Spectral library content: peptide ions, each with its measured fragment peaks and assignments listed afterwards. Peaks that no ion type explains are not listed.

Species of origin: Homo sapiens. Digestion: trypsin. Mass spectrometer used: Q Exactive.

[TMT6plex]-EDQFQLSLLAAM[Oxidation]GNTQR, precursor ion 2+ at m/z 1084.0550
175.119 28 y(1)
230.170 72 tag ion
303.178 13 y(2)
331.218 26 a(1)
359.212 29 b(1)
474.240 100 b(2)
574.303 23 a(3)
602.299 48 b(3)
721.372 29 a(4)
729.363 12 y(7)-CH4SO
749.368 38 b(4)
800.399 14 y(8)-CH4SO
849.431 21 a(5)
877.427 60 b(5)
913.484 12 y(9)-CH4SO
962.510 8 a(6)
990.511 26 b(6)
1059.531 22 b(7)-H2O
1077.541 22 b(7)
1113.604 23 y(11)-CH4SO
1172.618 14 b(8)-H2O
1190.629 18 b(8)
1226.688 13 y(12)-CH4SO
1354.743 8 y(13)-CH4SO
ID confidence: 99%

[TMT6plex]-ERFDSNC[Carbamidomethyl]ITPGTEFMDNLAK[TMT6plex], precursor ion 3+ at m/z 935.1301
120.081 15 immonium F
133.043 13 immonium C(cam)
155.081 14 internal PG
228.134 10 internal NL
230.170 56 tag ion
231.097 6 internal TE
238.119 12 internal TPG-H2O
256.129 16 internal TPG
376.275 51 y(1)
385.172 11 internal PGTE
447.313 51 y(2)
489.745 13 b(6)++
560.398 14 y(3)
645.351 8 b(3)-NH3
674.440 25 y(4)
760.382 18 b(4)-NH3
777.409 50 b(4)
789.467 23 y(5)
804.387 6 b(12)++
920.511 12 y(6)
961.459 10 b(6)-NH3
978.482 16 b(6)
1067.582 7 y(7)
1110.519 100 a(7)
1121.488 6 b(7)-NH3
1138.514 42 b(7)
1223.604 36 a(8)
1251.593 6 b(8)
1324.654 15 a(9)
1352.640 7 b(9)
ID confidence: 99%

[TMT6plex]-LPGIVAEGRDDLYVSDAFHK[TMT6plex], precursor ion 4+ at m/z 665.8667
110.071 31 immonium H
120.081 27 immonium F
136.076 25 immonium Y
155.082 4 internal PG
230.170 64 tag ion
268.165 5 internal PGI
285.134 4 internal FH
315.259 22 a(1)
343.254 44 b(1)
376.276 62 y(1)
497.328 8 b(3)
513.334 100 y(2)
582.418 4 a(4)
610.412 14 b(4)
660.403 21 y(3)
709.481 6 b(5)
731.440 13 y(4)
780.518 4 b(6)
846.467 6 y(5)
933.497 11 y(6)
1352.736 37 b(11)
1465.823 30 b(12)
1600.890 10 a(13)
1628.885 29 b(13)
1727.952 4 b(14)
1930.013 27 b(16)
2001.048 6 b(17)
ID confidence: 99%

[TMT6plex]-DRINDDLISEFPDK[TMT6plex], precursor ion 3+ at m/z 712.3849
120.081 30 immonium F
189.087 3 internal SE-CO
217.082 4 internal SE
230.170 33 tag ion
345.198 7 b(1)
376.275 62 y(1)
471.231 3 b(6)-NH3++
491.305 17 y(2)
588.356 83 y(3)
592.828 4 b(8)++
735.423 9 y(4)
843.456 18 b(5)
941.455 8 b(6)-NH3
951.492 4 y(6)
958.478 100 b(6)
1071.568 20 b(7)
1253.672 5 b(9)-H2O
1271.675 4 b(9)
1400.728 4 b(10)
ID confidence: 99%

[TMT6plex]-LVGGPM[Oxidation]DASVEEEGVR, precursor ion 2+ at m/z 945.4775
175.119 26 y(1)
230.170 100 tag ion
315.259 48 a(1)
331.209 29 y(3)
343.254 80 b(1)
414.328 19 a(2)
442.323 33 b(2)
460.252 16 y(4)
499.345 21 b(3)
556.367 20 b(4)
589.295 17 y(5)
718.337 5 y(6)
817.407 9 y(7)
851.486 16 b(7)-CH4SO
904.445 14 y(8)
922.526 5 b(8)-CH4SO
975.478 64 y(9)
1009.558 8 b(9)-CH4SO
1090.502 11 y(10)
1108.623 5 b(10)-CH4SO
1237.660 5 b(11)-CH4SO
1270.594 13 y(12)-CH4SO
1327.612 7 y(13)-CH4SO
1384.639 22 y(14)-CH4SO
1483.705 17 y(15)-CH4SO
ID confidence: 99%

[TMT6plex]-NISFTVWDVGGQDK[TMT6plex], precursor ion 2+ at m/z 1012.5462
159.092 5 immonium W
230.170 100 tag ion
302.114 5 internal WD
316.218 19 a(1)
344.213 79 b(1)
376.276 48 y(1)
429.302 27 a(2)
457.297 28 b(2)
491.302 12 y(2)
516.334 5 a(3)
526.319 7 b(3)-H2O
544.329 37 b(3)
619.362 4 y(3)
663.403 13 a(4)
673.387 7 b(4)-H2O
676.383 8 y(4)
691.399 18 b(4)
733.405 21 y(5)
764.450 8 a(5)
774.435 12 b(5)-H2O
792.445 26 b(5)
832.473 20 y(6)
863.519 5 a(6)
873.504 7 b(6)-H2O
891.515 11 b(6)
947.500 8 y(7)
1133.580 8 y(8)
1192.622 8 b(8)
ID confidence: 99%